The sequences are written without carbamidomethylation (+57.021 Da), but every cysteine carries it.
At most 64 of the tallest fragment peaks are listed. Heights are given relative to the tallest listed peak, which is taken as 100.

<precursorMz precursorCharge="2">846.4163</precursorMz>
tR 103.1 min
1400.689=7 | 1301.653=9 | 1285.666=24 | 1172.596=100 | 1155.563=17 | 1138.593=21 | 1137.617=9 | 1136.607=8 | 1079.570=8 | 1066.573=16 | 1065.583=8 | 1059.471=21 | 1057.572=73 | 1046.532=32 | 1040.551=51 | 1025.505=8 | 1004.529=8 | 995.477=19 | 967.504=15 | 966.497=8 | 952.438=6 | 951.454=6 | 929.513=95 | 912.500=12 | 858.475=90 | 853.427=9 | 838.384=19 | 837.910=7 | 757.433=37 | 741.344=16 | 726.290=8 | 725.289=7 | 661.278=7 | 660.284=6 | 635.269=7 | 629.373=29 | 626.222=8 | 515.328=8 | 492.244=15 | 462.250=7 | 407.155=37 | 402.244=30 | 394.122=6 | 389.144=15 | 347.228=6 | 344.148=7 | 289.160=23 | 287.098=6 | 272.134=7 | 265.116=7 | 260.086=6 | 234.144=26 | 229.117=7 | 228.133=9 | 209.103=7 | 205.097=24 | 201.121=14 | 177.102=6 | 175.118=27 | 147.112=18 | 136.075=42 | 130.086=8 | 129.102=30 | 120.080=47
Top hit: FGSDLDQATQNLLNR (99%)
Modified residues: none
Elemental formula: C71H114N22O26
Calculated monoisotopic mass: 1690.8275 Da
Mass error: -5.6 ppm
Share of listed intensity explained: 62%
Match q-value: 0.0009
Ions assigned:
- imm F, 120.080
- y1, 175.118
- a2, 177.102
- int DL-CO, 201.121
- b2, 205.097
- int NL, 228.133
- int DL, 229.117
- int GSD, 260.086
- y2-NH3, 272.134
- y2, 289.160
- b4-H2O, 389.144
- y3, 402.244
- b4, 407.155
- y4, 515.328
- y5, 629.373
- b6, 635.269
- y6, 757.433
- prec-NH3 2+, 837.910
- y7, 858.475
- y8, 929.513
- y9-NH3, 1040.551
- y9, 1057.572
- y10-NH3, 1155.563
- y10, 1172.596
- y11, 1285.666
- y12, 1400.689

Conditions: Taxon: Mytilus edulis. The sample: material: digestive gland mitochondria; extract: phosphoprotein enrichment; treatment: hypoxia-reoxygenation (10 min anoxia, 15 min reoxygenation). Digestion enzyme: trypsin. The instrument was Q Exactive.